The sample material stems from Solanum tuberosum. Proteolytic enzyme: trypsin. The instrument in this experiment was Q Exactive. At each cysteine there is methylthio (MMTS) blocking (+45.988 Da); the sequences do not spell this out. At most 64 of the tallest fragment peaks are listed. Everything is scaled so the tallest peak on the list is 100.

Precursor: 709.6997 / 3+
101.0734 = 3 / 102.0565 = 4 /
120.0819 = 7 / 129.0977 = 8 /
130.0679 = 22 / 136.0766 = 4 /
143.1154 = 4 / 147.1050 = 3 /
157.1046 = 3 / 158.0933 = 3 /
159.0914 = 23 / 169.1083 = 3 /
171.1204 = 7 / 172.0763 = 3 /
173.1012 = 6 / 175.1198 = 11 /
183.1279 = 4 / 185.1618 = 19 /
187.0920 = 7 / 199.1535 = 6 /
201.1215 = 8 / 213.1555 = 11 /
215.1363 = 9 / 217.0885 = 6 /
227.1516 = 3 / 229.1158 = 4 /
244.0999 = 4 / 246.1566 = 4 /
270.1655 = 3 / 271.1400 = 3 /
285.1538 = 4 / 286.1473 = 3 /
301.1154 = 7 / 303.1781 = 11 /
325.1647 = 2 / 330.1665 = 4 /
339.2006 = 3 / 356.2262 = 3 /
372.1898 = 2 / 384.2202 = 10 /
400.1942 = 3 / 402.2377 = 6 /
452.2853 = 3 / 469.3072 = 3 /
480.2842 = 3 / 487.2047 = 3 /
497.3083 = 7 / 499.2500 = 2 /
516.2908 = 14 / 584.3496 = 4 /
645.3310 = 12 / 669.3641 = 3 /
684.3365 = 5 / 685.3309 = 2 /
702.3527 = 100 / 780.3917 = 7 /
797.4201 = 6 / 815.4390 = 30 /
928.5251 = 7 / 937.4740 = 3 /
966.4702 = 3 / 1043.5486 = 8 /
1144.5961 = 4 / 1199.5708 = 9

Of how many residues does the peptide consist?
Residues: 20.

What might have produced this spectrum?
IVGNIGDQWTDLIGENVGAR, high, 99%

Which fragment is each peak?
Imm-E 102.06
y1-NH3 158.09
Imm-W 159.09
y1 175.12
a2 185.16
y2 246.16
internal-VGN 271.14
internal-GNI 285.15
y3-NH3 286.15
internal-GDQ 301.12
y3 303.18
internal-TDL 330.17
b4 384.22
b5-NH3 480.28
b5 497.31
y5 516.29
y6 645.33
b7 669.36
y7-H2O 684.34
y7-NH3 685.33
y7 702.35
b8-NH3 780.39
b8 797.42
y8 815.44
y9 928.53
b9-NH3 966.47
y10 1043.55
y11 1144.60
b11 1199.57

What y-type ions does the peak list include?
y1, y2, y3, y5, y6, y7, y8, y9, y10 and y11.

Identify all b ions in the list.
b4, b5, b7, b8 and b11.

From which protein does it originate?
Putative acid phosphatase (K7X8D1), residues 234 to 253; the same sequence is also encoded elsewhere (other genes: 2).

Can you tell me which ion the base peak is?
The identity of the m/z 702.3527 peak is y7: the last 7 residues (GENVGAR), charge 1+.